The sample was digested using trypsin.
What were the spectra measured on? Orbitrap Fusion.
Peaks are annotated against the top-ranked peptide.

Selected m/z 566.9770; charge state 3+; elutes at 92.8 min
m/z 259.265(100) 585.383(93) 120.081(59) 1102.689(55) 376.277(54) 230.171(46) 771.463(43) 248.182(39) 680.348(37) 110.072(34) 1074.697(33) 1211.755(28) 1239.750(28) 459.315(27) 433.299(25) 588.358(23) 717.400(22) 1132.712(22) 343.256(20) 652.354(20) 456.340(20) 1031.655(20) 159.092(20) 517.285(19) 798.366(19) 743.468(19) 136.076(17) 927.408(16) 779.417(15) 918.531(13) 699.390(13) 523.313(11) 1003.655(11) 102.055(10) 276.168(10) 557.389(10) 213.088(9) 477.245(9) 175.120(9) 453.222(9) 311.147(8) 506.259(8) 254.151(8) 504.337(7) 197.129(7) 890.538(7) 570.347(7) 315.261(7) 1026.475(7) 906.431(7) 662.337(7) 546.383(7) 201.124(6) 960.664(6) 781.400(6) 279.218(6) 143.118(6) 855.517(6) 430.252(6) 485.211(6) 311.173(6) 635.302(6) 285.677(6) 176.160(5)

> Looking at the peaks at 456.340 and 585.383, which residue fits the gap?
The two peaks differ by 129.043; this matches glutamate (E), residue mass 129.043.

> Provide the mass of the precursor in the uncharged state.
1697.909 Da = 3 × (m/z − 1.00728).

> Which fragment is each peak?
585.383 b3, 120.081 immonium F, 376.277 y1, 230.171 tag ion, 771.463 b4, 459.315 y2-CH4SO, 588.358 y3-CH4SO, 717.400 y4-CH4SO, 343.256 b1, 652.354 y3, 456.340 b2, 159.092 immonium W, 743.468 a4, 918.531 b5, 523.313 y2, 102.055 immonium E, 557.389 a3, 890.538 a5, 315.261 a1, 781.400 y4

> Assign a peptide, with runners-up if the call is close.
(tmt)-LIEWFEEM(ox)K(tmt)
Conf.: secure, 99%

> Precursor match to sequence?
The mass error is -0.7 ppm, as the calculated m/z is 566.9774.